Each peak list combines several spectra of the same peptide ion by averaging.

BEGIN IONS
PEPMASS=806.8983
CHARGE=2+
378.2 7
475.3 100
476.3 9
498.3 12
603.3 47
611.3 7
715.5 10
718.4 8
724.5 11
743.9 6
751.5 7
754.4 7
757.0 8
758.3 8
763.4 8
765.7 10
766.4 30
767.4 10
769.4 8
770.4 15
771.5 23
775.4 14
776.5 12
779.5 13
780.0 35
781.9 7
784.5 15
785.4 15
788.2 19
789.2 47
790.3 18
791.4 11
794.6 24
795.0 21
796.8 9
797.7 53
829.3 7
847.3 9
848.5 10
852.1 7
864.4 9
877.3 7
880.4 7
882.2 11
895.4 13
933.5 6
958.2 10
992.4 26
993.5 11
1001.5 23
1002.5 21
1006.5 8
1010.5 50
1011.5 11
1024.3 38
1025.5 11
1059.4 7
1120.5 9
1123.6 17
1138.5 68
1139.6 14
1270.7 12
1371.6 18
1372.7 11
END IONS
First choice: LQTFVEEYKPPDF (very high)
Mods: none
Elemental formula: C77H109N15O23
Organism: Schizosaccharomyces pombe
Identified fragments: 378.2 is y3+ | 475.3 is y4+ | 476.3 is y4+ 13C | 603.3 is y5+ | 718.4 is b6+ | 724.5 is b12++ | 766.4 is y6+ | 767.4 is y6+ 13C | 797.7 is prec-H2O++ | 829.3 is b7-H2O+ | 847.3 is b7+ | 877.3 is y7-H2O+ | 895.4 is y7+ | 992.4 is b8-H2O+ | 1006.5 is y8-H2O+ | 1010.5 is b8+ | 1011.5 is b8+ 13C | 1024.3 is y8+ | 1025.5 is y8+ 13C | 1120.5 is b9-H2O+ | 1123.6 is y9+ | 1138.5 is b9+ | 1139.6 is b9+ 13C | 1270.7 is y10+ | 1371.6 is y11+ | 1372.7 is y11+ 13C

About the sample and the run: Sampled organism(s): Schizosaccharomyces pombe. The spectra were recorded with CID fragmentation. Fragments were measured at unit resolution, so match them within 0.5 m/z.